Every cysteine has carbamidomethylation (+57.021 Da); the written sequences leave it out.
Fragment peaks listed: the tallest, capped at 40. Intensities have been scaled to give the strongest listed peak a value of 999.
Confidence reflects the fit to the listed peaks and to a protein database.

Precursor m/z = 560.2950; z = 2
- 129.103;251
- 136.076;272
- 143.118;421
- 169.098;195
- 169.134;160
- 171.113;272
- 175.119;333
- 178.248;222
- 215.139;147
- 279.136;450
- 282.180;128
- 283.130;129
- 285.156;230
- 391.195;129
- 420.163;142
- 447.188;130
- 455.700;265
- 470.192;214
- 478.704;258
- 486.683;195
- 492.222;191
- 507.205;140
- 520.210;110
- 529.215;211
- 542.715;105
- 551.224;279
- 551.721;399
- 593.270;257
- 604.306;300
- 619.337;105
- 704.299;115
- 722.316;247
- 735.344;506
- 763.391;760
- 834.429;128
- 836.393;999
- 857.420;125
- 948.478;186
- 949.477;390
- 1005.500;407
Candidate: GIITMNVTDR
Confidence: confident
Modified residues: none
Theoretical neutral mass: 1118.5754 Da
Precursor mass error: +0.0 ppm
Cleavages seen: 6 of 9
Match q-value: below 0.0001
Precursor neutral mass: 1118.575 Da
Explained peaks:
| m/z | ion |
|---|---|
| 143.118 | a2 |
| 171.113 | b2 |
| 175.119 | y1 |
| 391.195 | y3 |
| 604.306 | y5 |
| 735.344 | y6 |
| 836.393 | y7 |
| 949.477 | y8 |
Likely co-fragmented peptide: LKELEDEVETGMER/3 at m/z 559.94, with y4 492.222, y5 593.270, y6 722.316, b7 857.420

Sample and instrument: Material from Moorella thermoacetica ATCC 39073 was analysed. Experimental condition: strain: ATCC 39073. Digestion was done with trypsin. Fragment spectra were generated by HCD and measured on Orbitrap Fusion Lumos.